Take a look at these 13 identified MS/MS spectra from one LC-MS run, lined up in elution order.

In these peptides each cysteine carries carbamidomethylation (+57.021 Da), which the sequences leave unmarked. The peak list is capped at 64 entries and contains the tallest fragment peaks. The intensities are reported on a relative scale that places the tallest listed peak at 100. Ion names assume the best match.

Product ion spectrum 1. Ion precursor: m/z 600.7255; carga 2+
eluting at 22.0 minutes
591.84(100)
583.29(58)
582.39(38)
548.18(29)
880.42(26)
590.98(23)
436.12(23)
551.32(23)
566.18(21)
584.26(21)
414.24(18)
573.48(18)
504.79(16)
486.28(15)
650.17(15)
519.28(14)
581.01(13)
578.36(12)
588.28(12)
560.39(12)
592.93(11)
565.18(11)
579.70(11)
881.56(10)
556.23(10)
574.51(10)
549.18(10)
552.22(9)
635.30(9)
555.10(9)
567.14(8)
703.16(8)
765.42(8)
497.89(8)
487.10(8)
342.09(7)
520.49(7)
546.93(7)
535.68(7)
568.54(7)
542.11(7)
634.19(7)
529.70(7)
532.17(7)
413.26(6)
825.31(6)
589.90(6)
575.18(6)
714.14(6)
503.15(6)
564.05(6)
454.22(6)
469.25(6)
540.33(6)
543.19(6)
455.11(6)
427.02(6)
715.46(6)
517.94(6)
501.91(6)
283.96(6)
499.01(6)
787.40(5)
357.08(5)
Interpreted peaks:
* 650.17 = y(5)
* 765.42 = y(6) +D
* 880.42 = y(7) +D
* 551.32 = b(4)
* 634.19 = b(5)-H2O
* 436.12 = b(3) or y(3)
* 591.84 = parent-H2O++
* 552.22 = b(4) 13C
* 881.56 = y(7) 13C
Candidates:
  CCDDTLCTR, probability 99%
Elemental formula: C43H73N15O19S3 | Calculated mass: 1199.4369 Da | Error: -0.4 ppm | Neutral mass: 1199.436 Da | Order not fixed by the main ion series: T5-R9

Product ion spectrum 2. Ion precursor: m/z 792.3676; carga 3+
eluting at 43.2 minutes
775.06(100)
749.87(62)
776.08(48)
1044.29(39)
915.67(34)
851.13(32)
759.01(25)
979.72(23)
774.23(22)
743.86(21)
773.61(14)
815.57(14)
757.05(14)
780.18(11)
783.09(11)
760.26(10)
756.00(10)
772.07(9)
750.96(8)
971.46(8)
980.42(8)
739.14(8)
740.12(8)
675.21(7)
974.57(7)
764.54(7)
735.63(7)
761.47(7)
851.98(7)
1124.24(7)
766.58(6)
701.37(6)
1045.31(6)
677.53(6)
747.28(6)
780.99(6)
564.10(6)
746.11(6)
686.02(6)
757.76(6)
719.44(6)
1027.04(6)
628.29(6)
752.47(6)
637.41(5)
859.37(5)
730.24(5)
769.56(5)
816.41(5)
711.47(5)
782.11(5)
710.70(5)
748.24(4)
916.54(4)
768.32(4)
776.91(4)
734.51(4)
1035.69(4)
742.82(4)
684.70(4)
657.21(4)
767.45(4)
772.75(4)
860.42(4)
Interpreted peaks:
* 759.01 = y(12)++
* 815.57 = y(13)++ +L
* 851.13 = y(14)++ +A
* 915.67 = y(15)++ +E
* 979.72 = y(16)++ +Q
* 1044.29 = y(17)++ +E
* 773.61 = y(19)+++ +AC
* 675.21 = b(6)
* 859.37 = b(8) +AL
* 749.87 = y(18)+++ or y(12)-H2O++
* 860.42 = b(8) 13C
Candidates:
  GACEQEALDQCCQQLRPIAK, probability 90%
Elemental formula: C95H159N31O34S3 | Calculated mass: 2374.0828 Da | Error: -0.8 ppm | Neutral mass: 2374.081 Da | Order not fixed by the main ion series: A2-C3, D9-K20

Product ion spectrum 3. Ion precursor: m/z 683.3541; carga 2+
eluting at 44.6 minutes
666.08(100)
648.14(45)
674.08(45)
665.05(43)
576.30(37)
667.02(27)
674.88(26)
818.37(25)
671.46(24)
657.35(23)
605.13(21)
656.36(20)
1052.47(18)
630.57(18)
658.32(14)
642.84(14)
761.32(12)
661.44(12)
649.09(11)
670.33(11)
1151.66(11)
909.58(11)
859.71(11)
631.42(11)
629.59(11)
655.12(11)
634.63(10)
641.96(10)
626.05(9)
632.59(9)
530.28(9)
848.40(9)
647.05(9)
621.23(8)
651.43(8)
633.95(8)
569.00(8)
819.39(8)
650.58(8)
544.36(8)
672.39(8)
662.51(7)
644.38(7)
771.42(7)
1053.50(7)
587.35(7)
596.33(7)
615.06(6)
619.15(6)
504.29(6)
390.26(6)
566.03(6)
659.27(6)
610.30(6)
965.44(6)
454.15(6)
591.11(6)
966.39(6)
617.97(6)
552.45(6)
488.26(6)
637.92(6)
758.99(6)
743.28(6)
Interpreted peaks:
* 390.26 = y(3) +DQK
* 504.29 = y(4) +N
* 818.37 = y(8)
* 965.44 = y(9) +F
* 1052.47 = y(10) +S
* 1151.66 = y(11) +V
* 576.30 = y(11)++
* 530.28 = b(5)-H2O
* 644.38 = b(7)-H2O
* 605.13 = y(5) or b(6)
* 761.32 = y(7) or b(8)
* 674.08 = parent-H2O++
* 819.39 = y(8) 13C
* 1053.50 = y(10) 13C
Candidates:
  TIVSFGGVTNDQK, probability 99%
Elemental formula: C59H96N16O21 | Calculated mass: 1364.6936 Da | Error: +0.0 ppm | Neutral mass: 1364.694 Da | Order not fixed by the main ion series: T1-I2, G6-T9, D11-K13

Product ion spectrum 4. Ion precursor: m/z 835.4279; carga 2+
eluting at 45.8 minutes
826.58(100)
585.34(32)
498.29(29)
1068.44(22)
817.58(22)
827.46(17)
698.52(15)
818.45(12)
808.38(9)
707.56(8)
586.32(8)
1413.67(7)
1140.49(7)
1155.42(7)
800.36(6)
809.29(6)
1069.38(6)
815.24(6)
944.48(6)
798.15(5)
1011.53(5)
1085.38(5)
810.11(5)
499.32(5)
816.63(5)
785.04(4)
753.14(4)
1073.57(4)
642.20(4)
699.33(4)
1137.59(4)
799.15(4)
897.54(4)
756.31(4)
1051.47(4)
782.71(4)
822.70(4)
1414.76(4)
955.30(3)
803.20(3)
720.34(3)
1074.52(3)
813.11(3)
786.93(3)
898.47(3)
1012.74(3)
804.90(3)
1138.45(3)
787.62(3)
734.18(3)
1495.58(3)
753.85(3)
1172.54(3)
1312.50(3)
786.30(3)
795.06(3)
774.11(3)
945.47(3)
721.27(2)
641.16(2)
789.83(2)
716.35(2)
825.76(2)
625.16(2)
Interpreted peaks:
* 498.29 = y(4)
* 585.34 = y(5) +S
* 897.54 = y(8) +AQL
* 1011.53 = y(9) +N
* 1140.49 = y(10) +E
* 1413.67 = y(13) +TGD
* 1085.38 = b(10)
* 1172.54 = b(11) +S
* 808.38 = y(7)-H2O
* 641.16 = b(6)-H2O
* 642.20 = b(6)-NH3
* 756.31 = b(7)-NH3
* 955.30 = b(9)-NH3
* 1068.44 = b(10)-NH3
* 1155.42 = b(11)-NH3
* 698.52 = y(6) or y(13)-H2O++
* 499.32 = y(4) 13C
* 586.32 = y(5) 13C
* 809.29 = y(7)-H2O 13C
* 1069.38 = b(10)-NH3 13C
* 1414.76 = y(13) 13C
Candidates:
  QQTGDENAQLSPILR, probability 99%
Elemental formula: C69H116N22O26 | Calculated mass: 1668.8431 Da | Error: -1.1 ppm | Neutral mass: 1668.841 Da | Order not fixed by the main ion series: T3-D5, A8-L10, P12-R15

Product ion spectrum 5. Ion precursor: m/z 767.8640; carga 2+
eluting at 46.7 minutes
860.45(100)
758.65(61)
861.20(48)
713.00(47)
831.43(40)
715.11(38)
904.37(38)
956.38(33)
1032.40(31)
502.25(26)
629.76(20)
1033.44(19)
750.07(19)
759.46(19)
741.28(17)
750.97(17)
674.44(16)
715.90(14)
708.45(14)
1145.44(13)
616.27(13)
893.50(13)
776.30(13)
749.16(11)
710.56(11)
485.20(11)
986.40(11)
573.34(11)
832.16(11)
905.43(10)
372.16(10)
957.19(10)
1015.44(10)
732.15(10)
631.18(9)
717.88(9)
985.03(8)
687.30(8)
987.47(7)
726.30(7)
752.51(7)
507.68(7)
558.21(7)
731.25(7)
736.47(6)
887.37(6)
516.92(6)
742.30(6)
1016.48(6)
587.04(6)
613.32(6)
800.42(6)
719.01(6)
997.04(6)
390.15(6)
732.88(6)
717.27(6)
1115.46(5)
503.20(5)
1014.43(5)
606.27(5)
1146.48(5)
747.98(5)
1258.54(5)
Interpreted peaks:
* 502.25 = y(4)
* 616.27 = y(5) +N
* 776.30 = y(6) +C
* 904.37 = y(7) +Q
* 1032.40 = y(8) +Q
* 516.92 = y(8)++
* 1145.44 = y(9) +L
* 573.34 = y(9)++
* 1258.54 = y(10) +L
* 629.76 = y(10)++
* 390.15 = b(3) +EFL
* 631.18 = b(5) +LQ
* 887.37 = y(7)-NH3
* 1014.43 = y(8)-H2O
* 372.16 = b(3)-H2O
* 613.32 = b(5)-H2O
* 741.28 = b(6)-H2O
* 485.20 = y(4)-NH3 or b(4)-H2O
* 1015.44 = b(8)-H2O or y(8)-NH3
* 758.65 = parent-H2O++
* 905.43 = y(7) 13C
* 1146.48 = y(9) 13C
Candidates:
  EFLLQQCNPEEK, probability 99%
Elemental formula: C66H103N17O23S | Calculated mass: 1533.7133 Da | Error: +0.1 ppm | Neutral mass: 1533.713 Da | Order not fixed by the main ion series: E1-F2, P9-K12

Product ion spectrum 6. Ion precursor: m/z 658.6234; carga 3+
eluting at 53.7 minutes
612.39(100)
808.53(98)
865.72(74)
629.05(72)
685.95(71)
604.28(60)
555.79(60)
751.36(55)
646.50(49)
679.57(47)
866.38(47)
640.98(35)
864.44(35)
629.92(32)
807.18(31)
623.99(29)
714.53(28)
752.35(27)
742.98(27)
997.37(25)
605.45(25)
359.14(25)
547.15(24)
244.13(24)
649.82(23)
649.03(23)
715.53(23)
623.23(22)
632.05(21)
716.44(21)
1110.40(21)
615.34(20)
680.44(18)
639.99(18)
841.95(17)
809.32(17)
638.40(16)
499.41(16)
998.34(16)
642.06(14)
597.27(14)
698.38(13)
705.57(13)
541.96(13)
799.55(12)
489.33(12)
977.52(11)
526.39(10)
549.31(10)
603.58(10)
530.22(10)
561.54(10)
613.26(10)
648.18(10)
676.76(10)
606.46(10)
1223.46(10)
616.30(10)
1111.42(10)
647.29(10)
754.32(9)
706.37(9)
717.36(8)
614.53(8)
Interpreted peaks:
* 244.13 = y(2) +PK
* 359.14 = y(3) +D
* 604.28 = y(6) +GGM
* 751.36 = y(7) +F
* 864.44 = y(8) +I
* 977.52 = y(9) +I
* 489.33 = y(9)++
* 754.32 = b(7)
* 997.37 = b(10) +GGE
* 499.41 = b(10)++
* 1110.40 = b(11) +I
* 555.79 = b(11)++
* 1223.46 = b(12) +I
* 612.39 = b(12)++
* 685.95 = b(13)++ +F
* 714.53 = b(14)++ +G
* 742.98 = b(15)++ +G
* 808.53 = b(16)++ +M
* 865.72 = b(17)++ +D
* 530.22 = y(5)-NH3
* 676.76 = b(13)-H2O++
* 799.55 = b(16)-H2O++
* 597.27 = a(6)
* 605.45 = y(6) 13C
* 752.35 = y(7) 13C
* 998.34 = b(10) 13C
* 1111.42 = b(11) 13C
Candidates:
  HADDEGEGGEIIFGGMDPK, probability 99%
Elemental formula: C83H124N22O32S | Calculated mass: 1972.8473 Da | Error: +0.6 ppm | Neutral mass: 1972.848 Da | Order not fixed by the main ion series: H1-E7, G8-E10, P18-K19

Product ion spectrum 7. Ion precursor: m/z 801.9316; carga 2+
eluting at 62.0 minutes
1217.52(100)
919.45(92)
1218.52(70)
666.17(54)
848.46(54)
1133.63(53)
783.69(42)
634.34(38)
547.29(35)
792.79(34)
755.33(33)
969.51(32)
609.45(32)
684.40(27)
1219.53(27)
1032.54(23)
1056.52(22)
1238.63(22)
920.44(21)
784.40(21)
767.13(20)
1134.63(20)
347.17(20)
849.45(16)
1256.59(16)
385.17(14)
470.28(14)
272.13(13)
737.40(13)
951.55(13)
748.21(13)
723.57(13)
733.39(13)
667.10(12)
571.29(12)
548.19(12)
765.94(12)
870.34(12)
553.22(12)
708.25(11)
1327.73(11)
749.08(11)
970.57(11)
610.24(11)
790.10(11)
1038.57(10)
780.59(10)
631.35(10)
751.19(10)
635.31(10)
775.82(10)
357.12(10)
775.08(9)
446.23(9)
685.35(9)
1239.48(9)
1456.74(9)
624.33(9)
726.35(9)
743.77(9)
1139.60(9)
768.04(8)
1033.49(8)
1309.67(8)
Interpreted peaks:
* 347.17 = y(3) +AEK
* 446.23 = y(4) +V
* 547.29 = y(5) +T
* 634.34 = y(6) +S
* 733.39 = y(7) +V
* 848.46 = y(8) +D
* 919.45 = y(9) +A
* 1032.54 = y(10) +L
* 1133.63 = y(11) +T
* 357.12 = b(4)
* 470.28 = b(5) +I
* 571.29 = b(6) +T
* 684.40 = b(7) +L
* 755.33 = b(8) +A
* 870.34 = b(9) +D
* 969.51 = b(10) +V
* 1056.52 = b(11) +S
* 1256.59 = b(13) +TV
* 1327.73 = b(14) +A
* 1456.74 = b(15) +E
* 553.22 = b(6)-H2O
* 737.40 = b(8)-H2O
* 951.55 = b(10)-H2O
* 1038.57 = b(11)-H2O
* 1139.60 = b(12)-H2O
* 1238.63 = b(13)-H2O
* 1309.67 = b(14)-H2O
* 792.79 = parent-H2O++
* 548.19 = y(5) 13C
* 635.31 = y(6) 13C
* 685.35 = b(7) 13C
* 849.45 = y(8) 13C
* 920.44 = y(9) 13C
* 970.57 = b(10) 13C
* 1033.49 = y(10) 13C
* 1134.63 = y(11) 13C
* 1239.48 = b(13)-H2O 13C
Candidates:
  AVDAITLADVSTVAEK, probability 99%
Elemental formula: C69H119N17O26 | Calculated mass: 1601.8512 Da | Error: -1.6 ppm | Neutral mass: 1601.849 Da | Order not fixed by the main ion series: A1-A4

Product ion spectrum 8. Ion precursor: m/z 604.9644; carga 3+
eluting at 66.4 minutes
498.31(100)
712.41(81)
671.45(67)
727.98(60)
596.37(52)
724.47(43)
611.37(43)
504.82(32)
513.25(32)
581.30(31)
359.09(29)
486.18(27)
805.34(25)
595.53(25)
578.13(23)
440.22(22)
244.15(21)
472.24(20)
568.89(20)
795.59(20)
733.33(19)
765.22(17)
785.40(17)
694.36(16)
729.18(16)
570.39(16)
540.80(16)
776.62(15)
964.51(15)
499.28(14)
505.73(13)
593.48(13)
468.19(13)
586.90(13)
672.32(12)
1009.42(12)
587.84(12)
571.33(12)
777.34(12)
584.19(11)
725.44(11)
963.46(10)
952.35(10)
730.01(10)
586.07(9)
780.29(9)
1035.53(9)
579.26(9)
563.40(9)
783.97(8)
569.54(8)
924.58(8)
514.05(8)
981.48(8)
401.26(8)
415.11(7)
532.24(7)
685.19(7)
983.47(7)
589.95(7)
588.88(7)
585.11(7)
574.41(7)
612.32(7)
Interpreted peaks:
* 244.15 = y(2) +PK
* 359.09 = y(3) +D
* 472.24 = y(4) +L
* 733.33 = y(6) +NF
* 504.82 = y(9)++ +FGA
* 569.54 = y(10)++ +E
* 513.25 = b(5)
* 805.34 = b(7) +YE
* 952.35 = b(8) +F
* 1009.42 = b(9) +G
* 540.80 = b(10)++ +A
* 671.45 = b(12)++ +NF
* 727.98 = b(13)++ +L
* 785.40 = b(14)++ +D
* 777.34 = a(7)
* 981.48 = a(9)
* 514.05 = b(5) 13C
Candidates:
  VPTSQYEFGANFLDPK, probability 90%
Elemental formula: C84H121N19O26 | Calculated mass: 1811.8730 Da | Error: -0.9 ppm | Neutral mass: 1811.871 Da | Order not fixed by the main ion series: V1-Q5, N11-F12, P15-K16

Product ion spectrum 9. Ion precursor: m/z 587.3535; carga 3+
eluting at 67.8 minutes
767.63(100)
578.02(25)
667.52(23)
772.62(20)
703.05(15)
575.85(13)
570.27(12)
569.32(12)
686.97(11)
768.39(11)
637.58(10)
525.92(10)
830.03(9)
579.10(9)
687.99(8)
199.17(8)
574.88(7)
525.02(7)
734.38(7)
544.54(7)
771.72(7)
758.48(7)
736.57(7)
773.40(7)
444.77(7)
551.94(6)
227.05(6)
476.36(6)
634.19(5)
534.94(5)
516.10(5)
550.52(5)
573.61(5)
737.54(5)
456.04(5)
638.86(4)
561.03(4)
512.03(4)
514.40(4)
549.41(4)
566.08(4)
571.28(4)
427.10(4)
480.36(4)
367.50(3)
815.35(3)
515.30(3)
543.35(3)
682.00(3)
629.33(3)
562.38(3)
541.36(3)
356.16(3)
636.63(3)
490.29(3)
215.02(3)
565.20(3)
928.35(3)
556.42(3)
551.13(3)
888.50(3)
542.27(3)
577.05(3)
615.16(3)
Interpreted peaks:
* 570.27 = y(5)
* 476.36 = y(8)++ +HPF
* 525.92 = y(9)++ +V
* 638.86 = y(11)++ +LL
* 667.52 = y(12)++ +G
* 703.05 = y(13)++ +A
* 767.63 = y(14)++ +E
* 199.17 = a(2)
* 569.32 = a(6)
* 571.28 = y(5) 13C
Candidates:
  LIEAGLLVHPFVPLNK, probability 90%
Elemental formula: C85H138N20O20 | Calculated mass: 1759.0396 Da | Error: -0.5 ppm | Neutral mass: 1759.039 Da | Order not fixed by the main ion series: H9-F11, V12-K16

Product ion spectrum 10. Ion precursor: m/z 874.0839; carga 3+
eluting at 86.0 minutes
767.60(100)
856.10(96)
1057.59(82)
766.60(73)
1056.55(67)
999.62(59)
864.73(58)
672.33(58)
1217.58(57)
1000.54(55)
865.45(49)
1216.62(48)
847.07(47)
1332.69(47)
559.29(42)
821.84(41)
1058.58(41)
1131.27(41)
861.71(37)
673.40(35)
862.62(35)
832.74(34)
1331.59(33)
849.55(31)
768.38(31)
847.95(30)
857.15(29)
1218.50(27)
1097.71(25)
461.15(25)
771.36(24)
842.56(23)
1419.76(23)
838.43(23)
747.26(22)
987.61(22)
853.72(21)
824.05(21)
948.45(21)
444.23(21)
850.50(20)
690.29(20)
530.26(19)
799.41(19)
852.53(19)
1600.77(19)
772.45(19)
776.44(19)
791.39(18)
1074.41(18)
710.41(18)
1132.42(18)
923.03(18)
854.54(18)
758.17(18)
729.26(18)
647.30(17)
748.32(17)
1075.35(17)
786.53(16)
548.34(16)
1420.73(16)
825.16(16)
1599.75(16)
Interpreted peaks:
* 461.15 = y(4)
* 647.30 = y(5) +W
* 776.44 = y(6) +E
* 824.05 = y(15)++
* 1097.71 = y(20)++
* 923.03 = b(18)++
* 987.61 = b(19)++ +E
* 1131.27 = b(21)++ +WT
* 444.23 = y(4)-NH3
* 821.84 = b(16)-H2O++
* 786.53 = b(15)-H2O++ or y(14)-H2O++
Candidates:
  AIELDTESDGTEIQSALAEWTGQR, probability 90%
Elemental formula: C110H174N30O44 | Calculated mass: 2619.2300 Da | Error: -0.1 ppm | Neutral mass: 2619.230 Da | Order not fixed by the main ion series: A1-L4, D5-D9, G10-A18, G22-R24

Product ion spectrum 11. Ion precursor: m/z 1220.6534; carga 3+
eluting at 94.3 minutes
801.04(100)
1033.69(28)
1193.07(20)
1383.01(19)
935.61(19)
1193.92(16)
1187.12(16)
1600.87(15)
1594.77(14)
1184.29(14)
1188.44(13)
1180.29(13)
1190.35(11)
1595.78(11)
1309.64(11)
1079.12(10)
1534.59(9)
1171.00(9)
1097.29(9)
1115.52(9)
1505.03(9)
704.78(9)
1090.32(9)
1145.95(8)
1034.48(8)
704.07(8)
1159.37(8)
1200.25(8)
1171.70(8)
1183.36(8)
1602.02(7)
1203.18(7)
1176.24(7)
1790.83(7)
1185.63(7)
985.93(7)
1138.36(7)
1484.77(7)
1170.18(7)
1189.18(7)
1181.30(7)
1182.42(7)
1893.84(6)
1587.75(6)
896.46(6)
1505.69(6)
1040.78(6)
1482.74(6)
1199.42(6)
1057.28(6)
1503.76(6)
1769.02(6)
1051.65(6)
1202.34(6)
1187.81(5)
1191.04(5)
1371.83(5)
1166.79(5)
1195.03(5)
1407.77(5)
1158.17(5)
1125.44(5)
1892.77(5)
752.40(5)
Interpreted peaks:
* 1125.44 = y(10)
* 1309.64 = y(12) +PS
* 704.07 = y(13)++ +P
* 1503.76 = y(14) +P
* 752.40 = y(14)++
* 1600.87 = y(15) +P
* 801.04 = y(15)++
* 1769.02 = y(17) +PA
* 935.61 = y(18)++ +T
* 1033.69 = y(20)++ +PV
* 1090.32 = y(21)++ +L
* 1171.70 = y(22)++ +Y
* 1383.01 = y(26)++
* 1505.03 = y(28)++ +PF
* 896.46 = b(9)
* 1594.77 = b(15)
* 1790.83 = b(17) +PV
* 1079.12 = b(21)++
* 1176.24 = b(23)++ +PP
* 985.93 = b(19)-H2O++
* 1595.78 = b(15) 13C
* 1602.02 = y(15) 13C
Candidates:
  SSPAPVLPFPPPMYLPVTPAPPPPSPAIQEVEAIR, probability 90%
Elemental formula: C173H267N39O46S | Calculated mass: 3658.9473 Da | Error: -2.4 ppm | Neutral mass: 3658.938 Da | Order not fixed by the main ion series: S1-L7, P8-F9, P10-M13, P16-V17, P19-A20, P24-S25, P26-R35

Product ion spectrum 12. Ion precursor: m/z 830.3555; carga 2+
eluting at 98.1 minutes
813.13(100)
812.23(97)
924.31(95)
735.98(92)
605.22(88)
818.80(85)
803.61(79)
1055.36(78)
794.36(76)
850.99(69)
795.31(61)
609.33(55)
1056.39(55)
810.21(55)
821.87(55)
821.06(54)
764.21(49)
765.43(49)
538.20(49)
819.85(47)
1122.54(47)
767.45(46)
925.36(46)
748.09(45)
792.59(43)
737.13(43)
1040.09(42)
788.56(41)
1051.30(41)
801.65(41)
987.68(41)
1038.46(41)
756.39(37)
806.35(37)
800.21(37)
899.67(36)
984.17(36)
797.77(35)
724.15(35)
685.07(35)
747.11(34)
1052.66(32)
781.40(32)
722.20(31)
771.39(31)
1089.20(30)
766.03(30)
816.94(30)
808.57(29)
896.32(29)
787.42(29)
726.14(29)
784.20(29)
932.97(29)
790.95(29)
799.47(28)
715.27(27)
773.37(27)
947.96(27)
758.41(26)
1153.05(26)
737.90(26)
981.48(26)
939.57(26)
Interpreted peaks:
* 538.20 = y(4)
* 609.33 = y(5) +A
* 722.20 = y(6) +I
* 924.31 = y(8) +SD
* 1055.36 = y(9) +M
* 605.22 = b(5)
* 1051.30 = b(9)
* 1122.54 = b(10) +A
* 766.03 = y(13)-H2O++
* 821.06 = parent-H2O++
* 925.36 = y(8) 13C
* 1056.39 = y(9) 13C
Candidates:
  (-17.03)-QMTNFMSDIADEFK, probability 90%
Elemental formula: C72H106N16O25S2 | Calculated mass: 1658.6956 Da | Error: +0.5 ppm | Neutral mass: 1658.696 Da | Order not fixed by the main ion series: Q1-F5, S7-D8, D11-K14

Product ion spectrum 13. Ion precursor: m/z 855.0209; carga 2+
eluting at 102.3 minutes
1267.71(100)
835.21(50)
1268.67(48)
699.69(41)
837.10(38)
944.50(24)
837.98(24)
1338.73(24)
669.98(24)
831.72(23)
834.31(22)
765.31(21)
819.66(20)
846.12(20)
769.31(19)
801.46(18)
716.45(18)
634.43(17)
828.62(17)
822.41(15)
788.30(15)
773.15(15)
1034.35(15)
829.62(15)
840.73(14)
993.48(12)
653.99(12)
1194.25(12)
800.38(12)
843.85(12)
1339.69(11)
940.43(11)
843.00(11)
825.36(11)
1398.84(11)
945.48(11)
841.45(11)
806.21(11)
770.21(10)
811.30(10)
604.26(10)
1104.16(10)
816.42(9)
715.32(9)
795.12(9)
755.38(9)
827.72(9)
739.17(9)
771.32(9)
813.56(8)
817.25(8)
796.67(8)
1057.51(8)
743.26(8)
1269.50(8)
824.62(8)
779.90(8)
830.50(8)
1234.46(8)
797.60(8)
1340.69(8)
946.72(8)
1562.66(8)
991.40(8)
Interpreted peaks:
* 716.45 = y(6)
* 944.50 = y(8) +DL
* 1057.51 = y(9) +L
* 1267.71 = y(11) +PL
* 1338.73 = y(12) +A
* 669.98 = y(12)++
* 765.31 = b(8)
* 993.48 = b(10) +DL
* 634.43 = b(7)-H2O or y(11)++
* 846.12 = parent-H2O++
* 945.48 = y(8) 13C
* 1268.67 = y(11) 13C
* 1339.69 = y(12) 13C
Candidates:
  SALVAPLLDLPLAFLR, probability 90%
Elemental formula: C82H137N19O20 | Calculated mass: 1708.0287 Da | Error: -0.9 ppm | Neutral mass: 1708.027 Da | Order not fixed by the main ion series: S1-V4, P6-L7, D9-L10, P11-R16

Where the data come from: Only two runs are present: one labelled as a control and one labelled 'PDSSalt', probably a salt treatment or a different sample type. Digestion of the proteins employed trypsin. Fragmentation = CID. Fragments were measured at unit resolution, so match them within 0.5 m/z.